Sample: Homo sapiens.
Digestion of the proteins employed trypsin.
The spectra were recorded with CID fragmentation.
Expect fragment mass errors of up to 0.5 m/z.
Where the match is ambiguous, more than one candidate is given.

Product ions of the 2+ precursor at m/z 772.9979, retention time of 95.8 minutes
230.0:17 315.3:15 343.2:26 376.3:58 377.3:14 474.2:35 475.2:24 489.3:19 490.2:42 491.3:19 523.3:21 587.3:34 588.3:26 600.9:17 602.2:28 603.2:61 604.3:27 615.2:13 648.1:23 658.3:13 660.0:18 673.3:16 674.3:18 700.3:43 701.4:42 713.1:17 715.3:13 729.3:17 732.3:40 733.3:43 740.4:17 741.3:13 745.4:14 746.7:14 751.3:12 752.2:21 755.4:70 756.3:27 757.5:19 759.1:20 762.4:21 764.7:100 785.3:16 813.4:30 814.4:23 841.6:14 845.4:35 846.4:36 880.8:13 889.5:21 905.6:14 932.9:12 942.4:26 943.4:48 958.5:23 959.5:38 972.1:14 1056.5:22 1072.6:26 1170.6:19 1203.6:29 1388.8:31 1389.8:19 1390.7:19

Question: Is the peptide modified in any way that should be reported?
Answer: Yes. Modification(s): a TMT 6/10/11-plex tag on the N-terminus and a TMT 6/10/11-plex tag on K9.

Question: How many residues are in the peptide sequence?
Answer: 9 residues.

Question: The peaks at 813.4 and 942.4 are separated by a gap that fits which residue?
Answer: The peaks are 129.0 apart, matching glutamate (E) with residue mass 129.0.

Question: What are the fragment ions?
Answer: y(1) +K(+229.16) = 376.3 | y(2) +N = 490.2 | y(3) +I = 603.2 | y(4) +E = 732.3 | y(5) +L = 845.4 | y(6) +L = 958.5 | b(1) +(+229.16)-L = 343.2 | b(2) +M = 474.2 | b(3) +L = 587.3 | b(4) +L = 700.3 | b(5) +L = 813.4 | b(6) +E = 942.4 | p-NH3²⁺ = 764.7 | y(1) 13C = 377.3 | y(3) 13C = 604.3

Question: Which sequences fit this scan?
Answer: (+229.16)-LMLLLEINK(+229.16) (confidence 0.99)

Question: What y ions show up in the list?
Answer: y1, y2, y3, y4, y5 and y6.

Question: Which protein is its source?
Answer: Alpha-catulin (CTNNAL1, Q9UBT7), residues 654 to 662.

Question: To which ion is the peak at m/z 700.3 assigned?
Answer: m/z 700.3 represents b(4), namely the first 4 residues (LMLL), charge 1+.

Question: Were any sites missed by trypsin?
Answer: None were missed.